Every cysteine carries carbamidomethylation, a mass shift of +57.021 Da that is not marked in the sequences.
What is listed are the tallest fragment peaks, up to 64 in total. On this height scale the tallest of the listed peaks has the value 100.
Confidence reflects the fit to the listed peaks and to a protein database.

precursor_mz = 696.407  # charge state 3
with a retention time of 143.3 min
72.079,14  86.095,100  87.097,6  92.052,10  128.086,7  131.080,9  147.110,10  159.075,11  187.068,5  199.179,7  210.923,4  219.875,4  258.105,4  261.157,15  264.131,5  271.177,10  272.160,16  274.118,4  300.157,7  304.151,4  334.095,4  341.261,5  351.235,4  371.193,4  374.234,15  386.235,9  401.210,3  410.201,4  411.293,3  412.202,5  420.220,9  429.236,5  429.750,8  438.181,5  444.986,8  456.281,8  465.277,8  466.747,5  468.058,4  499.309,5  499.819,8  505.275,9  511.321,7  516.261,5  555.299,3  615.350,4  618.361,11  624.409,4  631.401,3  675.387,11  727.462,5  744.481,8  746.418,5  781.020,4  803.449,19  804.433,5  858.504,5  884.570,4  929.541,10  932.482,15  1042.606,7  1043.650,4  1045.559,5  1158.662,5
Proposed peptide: SALFGGVLLALIEGAGIMLNK [very high]
Modifications: none; Calculated mass: 2086.1860 Da; Explained intensity: 61%
Annotation:
72.079,14 [imm(V)]  86.095,100 [imm(L/I)]  87.097,6 [imm(L/I) isotope]  92.052,10 [?]  128.086,7 [?]  131.080,9 [y2++]  147.110,10 [y1+]  159.075,11 [b2+]  187.068,5 [internal-EG]  199.179,7 [?]  210.923,4 [?]  219.875,4 [?]  258.105,4 [internal-EGA]  261.157,15 [y2+]  264.131,5 [?]  271.177,10 [?]  272.160,16 [b3+]  274.118,4 [?]  300.157,7 [?]  304.151,4 [?]  334.095,4 [?]  341.261,5 [?]  351.235,4 [?]  371.193,4 [internal-IEGA]  374.234,15 [y3+]  386.235,9 [?]  401.210,3 [b4-H2O+]  410.201,4 [?]  411.293,3 [internal-LLAL]  412.202,5 [?]  420.220,9 [?]  429.236,5 [?]  429.750,8 [?]  438.181,5 [?]  444.986,8 [?]  456.281,8 [?]  465.277,8 [?]  466.747,5 [y9++]  468.058,4 [?]  499.309,5 [?]  499.819,8 [?]  505.275,9 [y4+]  511.321,7 [?]  516.261,5 [?]  555.299,3 [?]  615.350,4 [y12++]  618.361,11 [y5+]  624.409,4 [?]  631.401,3 [?]  675.387,11 [y6+]  727.462,5 [?]  744.481,8 [?]  746.418,5 [y7+]  781.020,4 [?]  803.449,19 [y8+]  804.433,5 [?]  858.504,5 [b9+]  884.570,4 [?]  929.541,10 [b10+]  932.482,15 [y9+]  1042.606,7 [b11+]  1043.650,4 [?]  1045.559,5 [y10+]  1158.662,5 [y11+]

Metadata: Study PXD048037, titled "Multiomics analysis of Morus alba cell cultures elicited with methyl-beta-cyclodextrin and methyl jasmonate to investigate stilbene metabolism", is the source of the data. Sample source (organism): Morus alba. Sample details: material: suspension culture cells; extract: total protein, phenol extraction, tryptic digest. Protein cleavage by trypsin. The fragmentation method was CID, and the measurements were made on 6550 iFunnel Q-TOF LC/MS.